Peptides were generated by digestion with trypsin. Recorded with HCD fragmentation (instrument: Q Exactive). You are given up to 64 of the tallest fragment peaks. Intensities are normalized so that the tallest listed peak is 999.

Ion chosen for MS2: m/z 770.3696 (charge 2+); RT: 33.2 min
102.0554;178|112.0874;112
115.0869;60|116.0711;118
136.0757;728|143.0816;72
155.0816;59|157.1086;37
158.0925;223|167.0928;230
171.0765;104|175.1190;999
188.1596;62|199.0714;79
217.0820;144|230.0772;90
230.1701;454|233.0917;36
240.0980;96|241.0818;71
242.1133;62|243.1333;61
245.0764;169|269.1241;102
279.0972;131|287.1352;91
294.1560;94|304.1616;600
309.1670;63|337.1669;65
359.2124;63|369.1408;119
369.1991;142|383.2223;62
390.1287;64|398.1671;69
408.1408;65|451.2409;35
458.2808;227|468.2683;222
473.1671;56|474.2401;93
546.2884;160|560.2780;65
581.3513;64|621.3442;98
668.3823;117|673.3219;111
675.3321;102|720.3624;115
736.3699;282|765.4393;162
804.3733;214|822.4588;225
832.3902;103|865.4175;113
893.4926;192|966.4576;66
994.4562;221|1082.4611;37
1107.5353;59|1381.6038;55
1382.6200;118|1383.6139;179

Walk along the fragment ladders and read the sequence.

The precursor ion at m/z 770.3696 carries charge 2+, so its neutral mass is 1538.725 Da.

Stepping through the y ions from the C-terminus, beginning from water plus a proton (19.018):
y1 175.1190: +156.1012 = R
y2 304.1616: +129.0426 = E
y4 546.2884: +242.1268 = possibly E + L/I (order not shown)
y5 675.3321: +129.0437 = E
y6 804.3733: +129.0412 = E
y8 1082.4611: +278.0878 = possibly D + Y, or M + M(+15.99) (order not shown)
What is left from the last y ion to MH+: 457.27 = possibly D + L/I, or E + V, or M + P, after taking off the terminal +229.16 (order not shown)

b series, N-terminal end first, starting from the mass of a proton (1.007):
b? 458.2808: +457.2735 = possibly D + L/I, or E + V, or M + P, after taking off the terminal +229.16 (order not shown)
b? 621.3442: +163.0634 = Y
b? 736.3699: +115.0257 = D
b? 865.4175: +129.0476 = E
b? 994.4562: +129.0387 = E
b? 1107.5353: +113.0791 = L/I
The whole peptide (MH+ - H2O) lies 414.19 above the last b ion, matching residues left unassigned

b 1107.5353 plus y 304.1616 differs from the neutral mass plus two protons by 129.04 = E

Result: [gap 457.2735]YDEELEER, incomplete where a mass is shown. L = Leu or Ile.

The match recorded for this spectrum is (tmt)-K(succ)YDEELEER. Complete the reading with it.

457.2735 Da is (tmt)-K(succ), whose residues add up to 457.274.
Its calculated mass is 1538.730 Da, and the precursor gives 1538.725.

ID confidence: fairly confident, 90%
Peak identities: 175.1190 = y1, 304.1616 = y2, 546.2884 = y4, 675.3321 = y5, 804.3733 = y6, 1082.4611 = y8, 458.2808 = b1, 621.3442 = b2, 736.3699 = b3, 865.4175 = b4, 994.4562 = b5, 1107.5353 = b6, 157.1086 = y1-H2O, 158.0925 = y1-NH3, 287.1352 = y2-NH3, 966.4576 = a5, 217.0820 = internal-DE-CO, 243.1333 = internal-EL, 245.0764 = internal-DE, 279.0972 = internal-YD, 390.1287 = internal-YDE-H2O, 408.1408 = internal-YDE, 102.0554 = imm(E), 112.0874 = imm(R-NH3), 136.0757 = imm(Y), 230.1701 = tag ion